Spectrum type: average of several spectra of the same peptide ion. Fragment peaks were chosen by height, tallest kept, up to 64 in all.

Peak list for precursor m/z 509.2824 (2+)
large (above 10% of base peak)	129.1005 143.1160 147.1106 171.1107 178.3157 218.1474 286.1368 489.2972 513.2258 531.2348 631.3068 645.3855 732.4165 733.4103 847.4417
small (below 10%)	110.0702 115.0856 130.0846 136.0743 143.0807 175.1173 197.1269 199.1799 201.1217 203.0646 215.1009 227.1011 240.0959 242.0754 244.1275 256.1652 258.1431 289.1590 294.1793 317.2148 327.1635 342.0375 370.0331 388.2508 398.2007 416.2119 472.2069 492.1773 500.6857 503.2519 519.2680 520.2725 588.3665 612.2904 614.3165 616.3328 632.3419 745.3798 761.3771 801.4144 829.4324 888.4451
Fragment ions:
a2 143.12
y9 847.44
b2 171.11
y8 732.42
y5 489.30
y7 645.39
y1-H2O 129.10
y8 isotope 733.41
y2 218.15
y1 147.11
b3 286.14
y9-H2O 829.43
y3 317.21
y4 388.25
y1-NH3 130.08
b7-H2O 612.29
y2-NH3 201.12
internal VD 215.10
internal DS 203.06
a3 258.14
y6 588.37
internal SGV 244.13
Call: AVDSGVTAVAK (secure, 99%)
Modified residues: none | Formula: C43H76N12O16 | Monoisotopic mass: 1016.5502 Da | Species: Escherichia coli | Order not shown by the fragments: A1-V2

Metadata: The sample was prepared from Escherichia coli. Fragmentation was carried out by HCD.